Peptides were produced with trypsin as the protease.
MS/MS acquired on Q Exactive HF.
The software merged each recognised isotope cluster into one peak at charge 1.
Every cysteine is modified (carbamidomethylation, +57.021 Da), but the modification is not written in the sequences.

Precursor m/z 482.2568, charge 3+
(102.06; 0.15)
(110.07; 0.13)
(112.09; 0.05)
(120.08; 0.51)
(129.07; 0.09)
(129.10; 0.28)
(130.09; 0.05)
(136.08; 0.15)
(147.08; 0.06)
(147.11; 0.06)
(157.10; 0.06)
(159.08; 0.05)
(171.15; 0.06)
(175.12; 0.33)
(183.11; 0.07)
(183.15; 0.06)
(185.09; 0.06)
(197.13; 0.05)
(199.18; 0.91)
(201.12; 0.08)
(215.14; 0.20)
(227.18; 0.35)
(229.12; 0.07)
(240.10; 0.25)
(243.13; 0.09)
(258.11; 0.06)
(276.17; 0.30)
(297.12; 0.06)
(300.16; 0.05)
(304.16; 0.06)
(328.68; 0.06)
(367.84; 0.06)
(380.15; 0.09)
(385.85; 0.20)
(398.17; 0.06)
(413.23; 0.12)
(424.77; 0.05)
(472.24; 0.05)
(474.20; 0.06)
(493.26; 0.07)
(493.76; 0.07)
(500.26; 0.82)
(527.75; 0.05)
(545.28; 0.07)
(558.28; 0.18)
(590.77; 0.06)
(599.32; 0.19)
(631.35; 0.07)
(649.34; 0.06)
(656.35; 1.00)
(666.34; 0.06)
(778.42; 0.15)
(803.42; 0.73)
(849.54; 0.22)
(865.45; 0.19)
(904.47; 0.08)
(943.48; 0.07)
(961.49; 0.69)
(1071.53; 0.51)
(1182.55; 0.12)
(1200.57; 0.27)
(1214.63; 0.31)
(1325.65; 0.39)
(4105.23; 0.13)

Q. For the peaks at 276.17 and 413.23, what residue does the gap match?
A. A residue mass of 137.06, that of histidine (H), matches the observed gap of 137.06.

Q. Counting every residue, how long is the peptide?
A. Residues: 13.

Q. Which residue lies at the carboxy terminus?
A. R = arginine.

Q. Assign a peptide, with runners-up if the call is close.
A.
#1 ILEQGTFGVSHTR: 99%

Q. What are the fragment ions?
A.
y1 +R: 175.12
y2 +T: 276.17
y3 +H: 413.23
y4 +S: 500.26
y5 +V: 599.32
y5 2+: 300.16
y6 +G: 656.35
y6 2+: 328.68
y7 +F: 803.42
y8 +T: 904.47
y9 +G: 961.49
y10 2+ +Q: 545.28
y12 2+ +LE: 666.34
b2 +IL: 227.18
y9-H2O: 943.48
y9-H2O 2+: 472.24
y10-H2O: 1071.53
y11-H2O: 1200.57
a2: 199.18
int(GV-CO): 129.10
int(GV): 157.10
int(GT): 159.08
int(LE-CO): 215.14
int(EQ-H2O): 240.10
int(LE): 243.13
int(EQ): 258.11
immonium E: 102.06
immonium H: 110.07
immonium R-NH3: 112.09
immonium F: 120.08

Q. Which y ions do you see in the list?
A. y1, y2, y3, y4, y5, y6, y7, y8, y9, y10 and y12.

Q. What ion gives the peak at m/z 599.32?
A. The ion observed at m/z 599.32 is y5. It represents the last 5 residues (VSHTR), charge 1+.

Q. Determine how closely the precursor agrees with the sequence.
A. We calculate m/z 482.2563, so the error is +1.1 ppm.

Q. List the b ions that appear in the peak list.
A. b2.